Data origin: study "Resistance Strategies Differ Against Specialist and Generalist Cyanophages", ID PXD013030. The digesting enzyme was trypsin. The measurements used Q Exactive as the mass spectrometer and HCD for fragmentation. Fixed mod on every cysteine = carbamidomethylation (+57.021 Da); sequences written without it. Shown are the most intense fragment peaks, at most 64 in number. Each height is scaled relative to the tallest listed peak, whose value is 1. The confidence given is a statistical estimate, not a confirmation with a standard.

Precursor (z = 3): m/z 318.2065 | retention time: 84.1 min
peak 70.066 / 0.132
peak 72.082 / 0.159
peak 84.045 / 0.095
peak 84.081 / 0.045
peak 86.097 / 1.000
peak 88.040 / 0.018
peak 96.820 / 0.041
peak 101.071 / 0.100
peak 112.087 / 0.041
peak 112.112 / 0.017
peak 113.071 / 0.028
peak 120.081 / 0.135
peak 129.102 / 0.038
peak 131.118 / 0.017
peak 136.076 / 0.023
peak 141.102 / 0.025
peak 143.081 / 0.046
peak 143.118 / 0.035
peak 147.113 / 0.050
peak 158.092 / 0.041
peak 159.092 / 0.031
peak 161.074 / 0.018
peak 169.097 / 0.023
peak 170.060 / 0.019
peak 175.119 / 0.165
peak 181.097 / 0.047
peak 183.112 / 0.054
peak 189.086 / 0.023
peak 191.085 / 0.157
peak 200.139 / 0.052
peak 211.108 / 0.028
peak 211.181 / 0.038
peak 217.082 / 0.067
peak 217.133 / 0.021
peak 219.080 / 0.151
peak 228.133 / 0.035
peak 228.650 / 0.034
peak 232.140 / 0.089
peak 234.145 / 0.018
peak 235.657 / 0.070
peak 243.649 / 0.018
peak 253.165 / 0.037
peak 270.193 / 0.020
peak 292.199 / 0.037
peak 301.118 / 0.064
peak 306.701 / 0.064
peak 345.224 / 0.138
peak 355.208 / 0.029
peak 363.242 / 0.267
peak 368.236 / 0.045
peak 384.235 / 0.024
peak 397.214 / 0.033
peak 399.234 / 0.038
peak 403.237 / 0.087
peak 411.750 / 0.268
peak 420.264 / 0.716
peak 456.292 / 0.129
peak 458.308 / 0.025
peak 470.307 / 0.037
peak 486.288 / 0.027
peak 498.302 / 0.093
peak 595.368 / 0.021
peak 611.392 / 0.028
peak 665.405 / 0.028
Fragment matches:
- 175.12: y1
- 456.29: y4
- 228.65: y4++
- 306.70: y5++
- 363.24: y6++
- 420.26: y7++
- 228.13: b2
- 665.41: b6
- 158.09: y1-NH3
- 270.19: y2-H2O
- 595.37: y5-NH3
- 411.75: y7-NH3++
- 211.11: b2-NH3
- 200.14: a2
- 141.10: int. PA-CO
- 169.10: int. PA
- 384.24: int. NIR
- 70.07: imm. P
- 86.10: imm. L/I
- 112.09: imm. R-NH3
Assignment: LNIRPALR
Match confidence: very high, 99%
Mods: none
Chemical formula: C42H77N15O10
Calculated mass: 951.5978 Da
Precursor mass error: -0.1 ppm
Matched intensity: 57%